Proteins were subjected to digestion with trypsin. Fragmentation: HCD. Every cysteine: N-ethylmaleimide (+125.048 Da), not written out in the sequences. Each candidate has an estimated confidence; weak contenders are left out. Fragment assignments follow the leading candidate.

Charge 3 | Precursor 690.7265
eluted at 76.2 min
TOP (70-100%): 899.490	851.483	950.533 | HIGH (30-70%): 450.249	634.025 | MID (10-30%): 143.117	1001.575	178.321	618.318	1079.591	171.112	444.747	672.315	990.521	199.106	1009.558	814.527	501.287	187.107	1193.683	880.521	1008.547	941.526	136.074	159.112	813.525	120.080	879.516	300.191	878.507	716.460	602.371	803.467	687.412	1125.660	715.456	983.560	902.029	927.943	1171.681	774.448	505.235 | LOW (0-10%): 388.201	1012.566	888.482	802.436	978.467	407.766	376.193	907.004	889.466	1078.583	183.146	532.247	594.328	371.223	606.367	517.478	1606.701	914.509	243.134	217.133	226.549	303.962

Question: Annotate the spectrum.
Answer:
899.49: y8
851.48: y15²⁺
950.53: y17²⁺
450.25: y8²⁺
634.03: y17³⁺
143.12: a2
618.32: y5
171.11: b2
199.11: int(PT)
941.53: y17-H2O²⁺
1125.66: y10
1171.68: b11
505.24: y4
1012.57: y9
802.44: y7
376.19: y3
243.13: int(LE)

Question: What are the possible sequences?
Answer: AVPTPIQHTLIPLALESNR (confidence 99%)